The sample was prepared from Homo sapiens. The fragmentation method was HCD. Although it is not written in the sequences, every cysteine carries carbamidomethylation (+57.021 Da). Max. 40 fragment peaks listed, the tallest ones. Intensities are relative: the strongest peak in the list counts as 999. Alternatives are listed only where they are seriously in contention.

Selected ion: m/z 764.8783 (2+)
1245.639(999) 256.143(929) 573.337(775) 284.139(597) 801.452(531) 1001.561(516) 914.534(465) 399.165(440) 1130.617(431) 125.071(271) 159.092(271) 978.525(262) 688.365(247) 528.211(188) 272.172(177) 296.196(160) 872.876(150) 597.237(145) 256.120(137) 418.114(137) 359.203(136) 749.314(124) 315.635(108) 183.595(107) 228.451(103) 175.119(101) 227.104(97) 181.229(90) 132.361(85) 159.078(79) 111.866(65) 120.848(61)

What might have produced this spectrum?
- PWDESILDTLSPR [fairly high]

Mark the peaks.
- y(1), 175.119
- y(2), 272.172
- y(3), 359.203
- y(5), 573.337
- y(6), 688.365
- y(7), 801.452
- y(8), 914.534
- y(9), 1001.561
- y(10), 1130.617
- y(11), 1245.639
- b(2), 284.139
- b(3), 399.165
- b(4), 528.211
- b(5)-H2O, 597.237
- a(2), 256.143
- W immonium, 159.092

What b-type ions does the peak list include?
b2, b3 and b4.

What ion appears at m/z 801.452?
m/z 801.452 is y(7): the last 7 residues (LDTLSPR), charge 1+.

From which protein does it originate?
1-acylglycerol-3-phosphate O-acyltransferase PNPLA3 (PNPLA3, Q9NST1), residues 311 to 323.